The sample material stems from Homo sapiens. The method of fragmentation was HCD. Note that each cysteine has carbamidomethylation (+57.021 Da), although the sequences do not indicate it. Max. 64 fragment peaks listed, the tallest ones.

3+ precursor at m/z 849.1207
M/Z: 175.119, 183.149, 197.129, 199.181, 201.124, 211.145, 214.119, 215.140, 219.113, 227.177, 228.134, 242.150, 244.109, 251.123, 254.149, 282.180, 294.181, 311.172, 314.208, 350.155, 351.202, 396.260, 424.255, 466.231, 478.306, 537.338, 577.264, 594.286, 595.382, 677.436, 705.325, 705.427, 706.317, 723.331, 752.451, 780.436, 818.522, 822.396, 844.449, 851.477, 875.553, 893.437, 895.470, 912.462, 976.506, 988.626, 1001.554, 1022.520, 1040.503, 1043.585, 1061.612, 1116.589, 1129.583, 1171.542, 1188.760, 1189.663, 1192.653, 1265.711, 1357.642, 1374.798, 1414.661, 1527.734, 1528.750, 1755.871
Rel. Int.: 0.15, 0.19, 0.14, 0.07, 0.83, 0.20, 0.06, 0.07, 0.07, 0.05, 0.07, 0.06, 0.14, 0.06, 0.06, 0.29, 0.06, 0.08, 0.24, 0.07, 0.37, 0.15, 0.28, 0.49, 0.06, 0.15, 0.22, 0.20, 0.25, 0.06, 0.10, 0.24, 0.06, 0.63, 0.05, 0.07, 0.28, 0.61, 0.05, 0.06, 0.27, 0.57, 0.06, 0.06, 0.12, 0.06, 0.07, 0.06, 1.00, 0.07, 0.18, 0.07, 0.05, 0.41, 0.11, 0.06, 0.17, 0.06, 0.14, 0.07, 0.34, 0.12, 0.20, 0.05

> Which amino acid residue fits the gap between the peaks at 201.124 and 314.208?
The match is leucine or isoleucine (L/I): gap 113.084, residue mass 113.084.

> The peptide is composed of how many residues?
A total of 24 residues.

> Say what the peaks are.
183.149 (int. LP-CO), 197.129 (int. PV), 199.181 (int. LL-CO), 201.124 (b2), 211.145 (int. LP), 214.119 (int. VGG), 219.113 (int. FA), 227.177 (int. LL), 228.134 (int. GGI), 244.109 (int. GW), 254.149 (int. PVG), 282.180 (int. PLA), 294.181 (y2), 311.172 (int. PVGG), 314.208 (b3), 350.155 (int. MFA), 351.202 (y3), 424.255 (int. PVGGI), 466.231 (y4), 478.306 (int. PLAPV), 537.338 (int. PVGGII), 577.264 (y5-NH3), 594.286 (y5), 595.382 (b6), 705.325 (y6-H2O), 723.331 (y6), 822.396 (y7), 893.437 (y8), 1040.503 (y9), 1116.589 (y21^2), 1171.542 (y10), 1357.642 (y11), 1374.798 (b14), 1414.661 (y12), 1527.734 (y13), 1528.750 (y13 isotope)

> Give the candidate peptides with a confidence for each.
1) SLLPLAPVGGIIGWMFAVEQDGFK: confident, 99%

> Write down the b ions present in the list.
b2, b3, b6 and b14.

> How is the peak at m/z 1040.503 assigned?
It is y9 at m/z 1040.503: the last 9 residues (FAVEQDGFK), charge 1+.